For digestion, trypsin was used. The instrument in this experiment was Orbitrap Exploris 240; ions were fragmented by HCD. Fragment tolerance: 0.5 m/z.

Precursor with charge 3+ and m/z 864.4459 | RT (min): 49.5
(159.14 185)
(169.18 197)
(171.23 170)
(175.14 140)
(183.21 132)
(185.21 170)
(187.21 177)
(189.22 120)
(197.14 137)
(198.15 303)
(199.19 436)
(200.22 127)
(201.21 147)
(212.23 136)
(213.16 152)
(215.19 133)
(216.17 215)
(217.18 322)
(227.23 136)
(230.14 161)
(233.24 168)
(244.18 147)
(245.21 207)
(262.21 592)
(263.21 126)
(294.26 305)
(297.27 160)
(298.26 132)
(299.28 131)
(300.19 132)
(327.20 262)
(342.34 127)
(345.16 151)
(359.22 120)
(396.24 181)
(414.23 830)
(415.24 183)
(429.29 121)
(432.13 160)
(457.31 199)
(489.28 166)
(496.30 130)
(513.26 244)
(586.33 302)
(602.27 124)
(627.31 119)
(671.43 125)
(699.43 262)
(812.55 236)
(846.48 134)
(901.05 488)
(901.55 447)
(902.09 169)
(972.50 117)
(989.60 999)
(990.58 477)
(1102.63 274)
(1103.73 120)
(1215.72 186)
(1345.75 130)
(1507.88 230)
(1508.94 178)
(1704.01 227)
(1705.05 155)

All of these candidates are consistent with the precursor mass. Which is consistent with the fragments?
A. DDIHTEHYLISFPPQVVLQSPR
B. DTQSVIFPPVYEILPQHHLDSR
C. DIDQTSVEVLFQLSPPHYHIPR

B - DTQSVIFPPVYEILPQHHLDSR. Matched b and y fragment ions: 5 for A, 14 for B and 3 for C.

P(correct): 0.99
Peak assignments:
175.14,y1
189.22,y3(2+) or a2
199.19,b2-H2O
217.18,b2
244.18,y2-H2O
245.21,y2-NH3
262.21,y2
327.20,b3-H2O
345.16,b3
359.22,y3-H2O
396.24,b7(2+)
414.23,b4-H2O
432.13,b4
513.26,b5-H2O
627.31,y5
901.05,y15(2+)
972.50,y8-NH3
989.60,y8
990.58,y8 13C
1102.63,y9
1103.73,y9 13C
1215.72,y10
1507.88,y12
1508.94,y12 13C
1704.01,y14
1705.05,y14 13C